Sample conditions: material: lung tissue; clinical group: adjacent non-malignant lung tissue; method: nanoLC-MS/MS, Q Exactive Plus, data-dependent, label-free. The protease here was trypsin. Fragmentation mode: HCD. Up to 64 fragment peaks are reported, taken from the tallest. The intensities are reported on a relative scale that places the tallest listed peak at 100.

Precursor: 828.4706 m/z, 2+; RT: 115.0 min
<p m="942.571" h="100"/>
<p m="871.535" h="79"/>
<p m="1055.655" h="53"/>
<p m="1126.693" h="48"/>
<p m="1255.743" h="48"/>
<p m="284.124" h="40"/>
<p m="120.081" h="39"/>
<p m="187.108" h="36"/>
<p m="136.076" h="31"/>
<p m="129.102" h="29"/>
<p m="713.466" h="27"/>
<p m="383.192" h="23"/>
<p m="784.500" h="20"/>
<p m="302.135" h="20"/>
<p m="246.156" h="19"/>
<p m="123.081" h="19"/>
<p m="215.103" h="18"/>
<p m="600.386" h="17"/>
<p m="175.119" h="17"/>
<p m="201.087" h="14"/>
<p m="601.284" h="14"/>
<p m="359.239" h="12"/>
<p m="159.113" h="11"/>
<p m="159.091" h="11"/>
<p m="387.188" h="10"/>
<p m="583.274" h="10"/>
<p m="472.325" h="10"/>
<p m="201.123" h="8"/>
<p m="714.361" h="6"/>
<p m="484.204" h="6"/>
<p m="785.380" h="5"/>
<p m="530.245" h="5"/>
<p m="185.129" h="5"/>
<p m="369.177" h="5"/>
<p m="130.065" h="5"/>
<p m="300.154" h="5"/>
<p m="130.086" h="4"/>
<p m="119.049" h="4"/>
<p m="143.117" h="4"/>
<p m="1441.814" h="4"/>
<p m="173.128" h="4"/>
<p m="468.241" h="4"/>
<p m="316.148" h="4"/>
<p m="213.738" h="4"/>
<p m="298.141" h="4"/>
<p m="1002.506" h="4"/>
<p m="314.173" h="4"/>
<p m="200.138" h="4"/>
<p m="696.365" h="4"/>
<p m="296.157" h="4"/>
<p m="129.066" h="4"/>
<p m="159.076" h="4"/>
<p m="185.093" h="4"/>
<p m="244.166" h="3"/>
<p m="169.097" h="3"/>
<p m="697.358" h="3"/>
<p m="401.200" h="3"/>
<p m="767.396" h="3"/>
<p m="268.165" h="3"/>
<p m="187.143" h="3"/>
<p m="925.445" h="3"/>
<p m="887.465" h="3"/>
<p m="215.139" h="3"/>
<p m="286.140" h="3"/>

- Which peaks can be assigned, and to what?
  159.076 int. AS; 175.119 y1; 185.129 int. AL; 187.108 a2; 201.087 int. EA; 215.103 b2; 246.156 y2; 284.124 b3-H2O; 298.141 int. SVE-H2O; 300.154 int. VEA; 302.135 b3; 314.173 int. EAL; 316.148 int. SVE; 359.239 y3; 383.192 b4-H2O; 387.188 int. SVEA; 401.200 b4; 472.325 y4; 530.245 b5; 583.274 b6-H2O; 600.386 y5; 601.284 b6; 696.365 b7-H2O; 713.466 y6; 714.361 b7; 767.396 b8-H2O; 784.500 y7; 871.535 y8; 942.571 y9; 1055.655 y10; 1126.693 y11; 1255.743 y12

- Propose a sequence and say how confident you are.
  - N[+0.9840]VSVEALASALQLLAR 0.99